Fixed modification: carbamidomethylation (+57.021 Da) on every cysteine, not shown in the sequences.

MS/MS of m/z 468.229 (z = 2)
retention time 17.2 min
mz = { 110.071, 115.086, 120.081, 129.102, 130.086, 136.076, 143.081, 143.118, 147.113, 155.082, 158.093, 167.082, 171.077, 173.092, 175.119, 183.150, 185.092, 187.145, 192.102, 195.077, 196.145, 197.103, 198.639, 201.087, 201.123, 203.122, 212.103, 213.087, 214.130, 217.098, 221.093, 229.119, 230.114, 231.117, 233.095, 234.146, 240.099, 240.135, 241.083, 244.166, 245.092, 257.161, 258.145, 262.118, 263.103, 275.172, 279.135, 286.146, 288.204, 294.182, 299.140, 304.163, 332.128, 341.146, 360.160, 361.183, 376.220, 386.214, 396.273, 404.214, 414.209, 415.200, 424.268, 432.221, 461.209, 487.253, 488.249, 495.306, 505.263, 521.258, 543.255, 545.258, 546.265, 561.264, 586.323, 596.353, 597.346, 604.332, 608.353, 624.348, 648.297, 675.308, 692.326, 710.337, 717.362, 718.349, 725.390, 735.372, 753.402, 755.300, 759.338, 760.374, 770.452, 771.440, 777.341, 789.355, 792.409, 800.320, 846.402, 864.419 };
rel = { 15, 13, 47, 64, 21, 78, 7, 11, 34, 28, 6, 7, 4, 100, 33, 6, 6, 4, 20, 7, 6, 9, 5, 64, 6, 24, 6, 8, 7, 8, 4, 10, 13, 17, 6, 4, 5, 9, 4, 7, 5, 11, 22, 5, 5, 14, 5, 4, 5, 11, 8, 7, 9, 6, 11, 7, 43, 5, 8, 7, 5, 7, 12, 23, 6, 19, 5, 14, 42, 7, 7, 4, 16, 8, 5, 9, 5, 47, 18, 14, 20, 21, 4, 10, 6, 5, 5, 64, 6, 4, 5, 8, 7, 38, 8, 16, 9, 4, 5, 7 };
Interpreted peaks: 147.113 [y1+]; 275.172 [y2+]; 376.220 [y3+]; 505.263 [y4+]; 604.332 [y5+]; 735.372 [y6+]; 864.419 [y7+]; 201.087 [b2+]; 332.128 [b3+]; 129.102 [y1-H2O+]; 130.086 [y1-NH3+]; 257.161 [y2-H2O+]; 258.145 [y2-NH3+]; 487.253 [y4-H2O+]; 586.323 [y5-H2O+]; 717.362 [y6-H2O+]; 718.349 [y6-NH3+]; 846.402 [y7-H2O+]; 173.092 [a2+]; 360.160 [int(EMV)]; 461.209 [int(MVET)]
Sequence: AEMVETQK, secure
Chemical formula: C38H66N10O15S | Cleavages seen: 7 of 7 | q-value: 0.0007 | Stretches of unproven order: none

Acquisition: The origin of the sample is Homo sapiens. Sample details: strain: HEK293T; material: cells; genotype: control vector; treatment: control (empty vector); extract: anti-Flag immunoprecipitation. The digesting enzyme was trypsin. Which instrument and fragmentation? Orbitrap Fusion Lumos and HCD.